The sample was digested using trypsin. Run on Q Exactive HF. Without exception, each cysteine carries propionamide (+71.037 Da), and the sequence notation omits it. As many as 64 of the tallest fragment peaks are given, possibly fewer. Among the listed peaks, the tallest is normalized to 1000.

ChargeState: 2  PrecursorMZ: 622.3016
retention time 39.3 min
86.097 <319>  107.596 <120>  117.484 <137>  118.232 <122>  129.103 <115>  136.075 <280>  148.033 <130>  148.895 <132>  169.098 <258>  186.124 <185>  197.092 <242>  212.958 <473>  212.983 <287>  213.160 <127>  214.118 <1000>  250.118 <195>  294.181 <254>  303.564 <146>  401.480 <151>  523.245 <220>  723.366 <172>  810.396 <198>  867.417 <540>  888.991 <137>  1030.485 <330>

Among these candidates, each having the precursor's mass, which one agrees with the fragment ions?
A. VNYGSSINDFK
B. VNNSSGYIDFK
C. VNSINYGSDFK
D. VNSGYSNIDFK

The answer is A.

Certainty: 0.99
Annotated peaks: b2 at 214.118 | y8 at 867.417 | y9 at 1030.485 | imm. L/I at 86.097 | imm. Y at 136.075 | y2 at 294.181 | b2-NH3 at 197.092 | y4 at 523.245 | y7 at 810.396 | a2 at 186.124 | y6 at 723.366 | y1-H2O at 129.103